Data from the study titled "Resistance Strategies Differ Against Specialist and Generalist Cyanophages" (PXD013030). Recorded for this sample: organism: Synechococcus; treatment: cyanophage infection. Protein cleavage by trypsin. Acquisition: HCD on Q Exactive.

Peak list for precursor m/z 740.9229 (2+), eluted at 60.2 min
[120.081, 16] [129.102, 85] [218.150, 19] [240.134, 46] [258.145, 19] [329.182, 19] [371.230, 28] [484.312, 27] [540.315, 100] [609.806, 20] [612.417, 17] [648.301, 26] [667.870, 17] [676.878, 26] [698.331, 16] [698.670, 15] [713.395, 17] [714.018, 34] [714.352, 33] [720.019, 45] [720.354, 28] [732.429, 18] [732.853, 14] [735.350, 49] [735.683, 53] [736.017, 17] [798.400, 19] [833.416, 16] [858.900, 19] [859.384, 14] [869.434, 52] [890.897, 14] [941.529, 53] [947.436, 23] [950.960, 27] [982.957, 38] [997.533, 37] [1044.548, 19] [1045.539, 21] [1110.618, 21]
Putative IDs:
1. KEILKAEEPPQAK	0.99
Chemical formula: C66H113N17O21 | Calculated monoisotopic mass: 1479.8297 Da | Precursor error: +1.0 ppm | Explained intensity: 48% | Observed mass: 1479.831 Da
Interpreted peaks: y5 at 540.315; y1-H2O at 129.102; b8 at 941.529; y8 at 869.434; b2-H2O at 240.134; y9 at 997.533; b3 at 371.230; b4 at 484.312; y12++ at 676.878; y10 at 1110.618; b2 at 258.145; y2 at 218.150; y3-NH3 at 329.182; y7 at 798.400; b12++ at 667.870